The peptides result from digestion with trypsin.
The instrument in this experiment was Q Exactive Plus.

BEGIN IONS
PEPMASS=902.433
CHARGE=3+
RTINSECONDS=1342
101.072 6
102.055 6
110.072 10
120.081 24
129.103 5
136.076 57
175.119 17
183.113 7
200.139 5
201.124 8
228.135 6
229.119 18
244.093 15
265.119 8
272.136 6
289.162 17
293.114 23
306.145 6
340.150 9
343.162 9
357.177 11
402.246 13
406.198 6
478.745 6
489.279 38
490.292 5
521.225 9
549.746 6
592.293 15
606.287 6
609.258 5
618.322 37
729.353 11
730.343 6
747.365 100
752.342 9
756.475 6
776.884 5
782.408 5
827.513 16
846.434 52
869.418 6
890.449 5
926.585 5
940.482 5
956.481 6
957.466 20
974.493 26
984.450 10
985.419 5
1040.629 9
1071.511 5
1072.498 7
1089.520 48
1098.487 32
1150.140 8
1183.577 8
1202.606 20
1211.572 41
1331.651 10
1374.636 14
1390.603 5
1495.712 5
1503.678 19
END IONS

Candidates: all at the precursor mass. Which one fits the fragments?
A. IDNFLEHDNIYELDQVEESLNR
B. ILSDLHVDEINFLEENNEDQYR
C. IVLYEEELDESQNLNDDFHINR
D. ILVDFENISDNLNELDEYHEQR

A, that is, IDNFLEHDNIYELDQVEESLNR. Matches (b and y ions) = 22 for A, 1 for B, 3 for C and 1 for D.

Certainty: very high, 99%
Fragment annotation:
101.07  imm Q
102.06  imm E
110.07  imm H
120.08  imm F
136.08  imm Y
175.12  y1
200.14  int NI-28
201.12  a2
228.14  int NI
229.12  b2
244.09  int DQ
265.12  int YE-28
272.14  y2-17
289.16  y2
293.11  int YE
343.16  b3
357.18  int LDQ
402.25  y3
406.20  int IYE
478.75  y8-18^2
489.28  y4
521.23  int YELD
549.75  b9^2
606.29  b10^2
618.32  y5
729.35  y6-18
730.34  y6-17
747.37  y6
752.34  b12^2
846.43  y7
869.42  b7
956.48  y8-18
957.47  y8-17
974.49  y8
984.45  b8
1071.51  y9-18
1072.50  y9-17
1089.52  y9
1098.49  b9
1183.58  a10
1202.61  y10
1211.57  b10
1331.65  y11
1374.64  b11
1503.68  b12
Another precursor seems to contribute: TGFTPLHIAAHYENLNVAQLLLNR (3+, m/z 902.49): b3 306.15, y6 756.48, y7 827.51, y8 926.59, y9 1040.63